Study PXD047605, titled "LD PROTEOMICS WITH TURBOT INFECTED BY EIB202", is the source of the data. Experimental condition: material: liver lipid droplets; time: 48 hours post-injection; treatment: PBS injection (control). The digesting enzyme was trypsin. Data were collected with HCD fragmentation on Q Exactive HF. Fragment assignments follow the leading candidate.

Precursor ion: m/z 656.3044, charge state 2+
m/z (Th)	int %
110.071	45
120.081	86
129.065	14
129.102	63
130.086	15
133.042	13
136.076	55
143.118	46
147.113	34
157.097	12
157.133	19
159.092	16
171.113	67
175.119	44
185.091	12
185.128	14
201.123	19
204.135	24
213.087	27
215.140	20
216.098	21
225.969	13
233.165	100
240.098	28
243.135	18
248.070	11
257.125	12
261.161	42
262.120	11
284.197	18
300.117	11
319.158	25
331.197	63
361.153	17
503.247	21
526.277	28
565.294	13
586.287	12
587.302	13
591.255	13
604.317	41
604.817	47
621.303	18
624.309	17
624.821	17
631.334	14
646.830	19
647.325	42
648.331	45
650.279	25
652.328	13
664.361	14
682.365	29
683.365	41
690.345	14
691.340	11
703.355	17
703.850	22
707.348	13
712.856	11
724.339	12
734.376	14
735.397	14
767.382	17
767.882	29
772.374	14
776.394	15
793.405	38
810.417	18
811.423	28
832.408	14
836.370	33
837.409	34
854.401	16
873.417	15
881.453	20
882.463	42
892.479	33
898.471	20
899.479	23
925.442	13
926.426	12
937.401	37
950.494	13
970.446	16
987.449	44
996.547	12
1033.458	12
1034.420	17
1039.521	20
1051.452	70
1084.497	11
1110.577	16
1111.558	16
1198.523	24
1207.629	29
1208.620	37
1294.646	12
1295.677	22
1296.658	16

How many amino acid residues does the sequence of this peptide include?
It has 11 residues.

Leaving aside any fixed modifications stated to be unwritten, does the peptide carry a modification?
Yes, the peptide has oxidation on M6.

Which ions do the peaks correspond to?
120.081	imm F
129.102	y1-H2O
130.086	y1-NH3
147.113	y1
159.092	imm W
233.165	a2
261.161	b2
300.117	int. DPS
331.197	y3
503.247	y5
586.287	y6-CH4SO
591.255	y10-NH3++
624.309	precursor-CH4SO++
650.279	y6
836.370	y7
937.401	y8
987.449	y9-CH4SO
1034.420	y9-NH3
1051.452	y9
1198.523	y10

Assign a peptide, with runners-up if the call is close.
IFNTWM[Oxidation]GDPSK - 99%

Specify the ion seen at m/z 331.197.
What appears at m/z 331.197 is y3, namely the last 3 residues (PSK), charge 1+.

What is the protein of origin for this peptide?
4-aminobutyrate aminotransferase, mitochondrial (abat, A0A8D3D0W6), residues 442 to 452 (not unique: other genes encoding it, 1).

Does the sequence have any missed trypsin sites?
No site was missed.